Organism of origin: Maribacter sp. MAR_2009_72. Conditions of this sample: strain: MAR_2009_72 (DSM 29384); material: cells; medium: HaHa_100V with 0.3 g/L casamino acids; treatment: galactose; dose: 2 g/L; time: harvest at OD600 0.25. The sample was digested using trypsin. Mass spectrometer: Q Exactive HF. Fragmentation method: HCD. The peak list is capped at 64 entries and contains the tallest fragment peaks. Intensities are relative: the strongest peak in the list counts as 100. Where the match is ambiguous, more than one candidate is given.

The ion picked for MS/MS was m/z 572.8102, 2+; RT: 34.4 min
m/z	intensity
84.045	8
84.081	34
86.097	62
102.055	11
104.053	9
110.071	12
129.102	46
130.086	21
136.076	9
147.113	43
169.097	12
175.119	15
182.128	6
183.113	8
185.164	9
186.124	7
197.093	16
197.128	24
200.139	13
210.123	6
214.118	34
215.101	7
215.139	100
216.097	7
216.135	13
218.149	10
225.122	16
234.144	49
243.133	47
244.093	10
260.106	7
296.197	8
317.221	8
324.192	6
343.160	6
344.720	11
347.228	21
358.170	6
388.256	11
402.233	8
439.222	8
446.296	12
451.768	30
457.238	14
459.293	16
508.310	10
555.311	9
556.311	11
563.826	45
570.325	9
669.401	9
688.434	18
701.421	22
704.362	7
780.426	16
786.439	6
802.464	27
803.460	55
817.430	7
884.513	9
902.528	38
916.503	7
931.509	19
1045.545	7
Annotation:
y1 147.113
y2 218.149
y3 317.221
y4 388.256
y5 459.293
y7 701.421
y8 802.464
y9 931.509
y10 1045.545
b2 214.118
b3 343.160
y1-H2O 129.102
y1-NH3 130.086
y2-H2O 200.139
b2-NH3 197.093
a2 186.124
imm E-H2O 84.045
imm K-NH3 84.081
imm L/I 86.097
imm E 102.055
Putative peptide: VNETELAAVAK
Est. probability: 0.90
Competing matches: nothing close
PTMs: none
Precursor error: -6.7 ppm
Observed mass: 1143.606 Da